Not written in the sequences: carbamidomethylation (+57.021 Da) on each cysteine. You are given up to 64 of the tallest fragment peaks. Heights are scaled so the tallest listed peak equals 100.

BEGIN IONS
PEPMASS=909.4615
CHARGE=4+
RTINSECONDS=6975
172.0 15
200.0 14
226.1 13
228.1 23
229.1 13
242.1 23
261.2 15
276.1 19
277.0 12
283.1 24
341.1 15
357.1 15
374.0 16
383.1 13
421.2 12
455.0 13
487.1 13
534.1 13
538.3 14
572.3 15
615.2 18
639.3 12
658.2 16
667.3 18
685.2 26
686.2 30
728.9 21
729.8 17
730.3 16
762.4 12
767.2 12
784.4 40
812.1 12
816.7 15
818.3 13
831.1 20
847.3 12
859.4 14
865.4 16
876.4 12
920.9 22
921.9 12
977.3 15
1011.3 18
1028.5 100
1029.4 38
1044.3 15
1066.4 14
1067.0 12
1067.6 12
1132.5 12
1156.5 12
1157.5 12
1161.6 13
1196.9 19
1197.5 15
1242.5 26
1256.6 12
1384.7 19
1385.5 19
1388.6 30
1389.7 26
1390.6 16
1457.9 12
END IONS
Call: no confident match

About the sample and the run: Digestion was done with trypsin. The fragmentation method was HCD. Fragment m/z values are accurate only to about 0.5.